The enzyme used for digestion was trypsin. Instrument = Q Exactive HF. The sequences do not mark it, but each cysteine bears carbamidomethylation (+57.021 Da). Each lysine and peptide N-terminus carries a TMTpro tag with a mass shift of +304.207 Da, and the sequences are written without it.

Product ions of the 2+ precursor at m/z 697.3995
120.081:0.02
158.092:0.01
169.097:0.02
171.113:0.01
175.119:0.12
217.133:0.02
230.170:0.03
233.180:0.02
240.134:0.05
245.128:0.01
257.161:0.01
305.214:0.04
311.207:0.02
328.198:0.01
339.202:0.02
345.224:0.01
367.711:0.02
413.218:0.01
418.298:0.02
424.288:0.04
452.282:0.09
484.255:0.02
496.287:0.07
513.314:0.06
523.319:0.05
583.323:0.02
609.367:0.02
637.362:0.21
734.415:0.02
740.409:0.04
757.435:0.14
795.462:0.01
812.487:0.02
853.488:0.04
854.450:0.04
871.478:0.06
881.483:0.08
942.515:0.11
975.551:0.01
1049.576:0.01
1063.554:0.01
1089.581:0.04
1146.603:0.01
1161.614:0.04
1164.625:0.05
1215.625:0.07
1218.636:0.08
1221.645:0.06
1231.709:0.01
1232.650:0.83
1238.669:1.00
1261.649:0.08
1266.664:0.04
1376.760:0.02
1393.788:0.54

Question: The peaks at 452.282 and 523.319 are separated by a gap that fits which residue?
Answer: Subtraction gives 71.037, which matches the residue mass of alanine (A) (71.037).

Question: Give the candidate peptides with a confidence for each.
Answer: FANPFPAAVR
ID confidence: 99%

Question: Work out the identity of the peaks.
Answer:
m/z 175.12: y(1)+
m/z 345.22: y(3)+
m/z 513.31: y(5)+
m/z 257.16: y(5)++
m/z 757.44: y(7)+
m/z 871.48: y(8)+
m/z 942.52: y(9)+
m/z 452.28: b(1)+
m/z 523.32: b(2)+
m/z 637.36: b(3)+
m/z 734.42: b(4)+
m/z 881.48: b(5)+
m/z 1049.58: b(7)+
m/z 158.09: y(1)-NH3+
m/z 328.20: y(3)-NH3+
m/z 496.29: y(5)-NH3+
m/z 740.41: y(7)-NH3+
m/z 854.45: y(8)-NH3+
m/z 424.29: a(1)+
m/z 609.37: a(3)+
m/z 853.49: a(5)+
m/z 1393.79: precursor+
m/z 240.13: internal PAA
m/z 339.20: internal PAAV
m/z 413.22: internal PFPA
m/z 484.26: internal PFPAA
m/z 583.32: internal PFPAAV
m/z 120.08: Imm-F
m/z 305.21: whole tag

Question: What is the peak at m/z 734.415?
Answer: m/z 734.415, ion b(4)+, the first 4 residues (FANP), charge 1+.

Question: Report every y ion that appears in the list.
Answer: y1, y3, y5, y7, y8 and y9.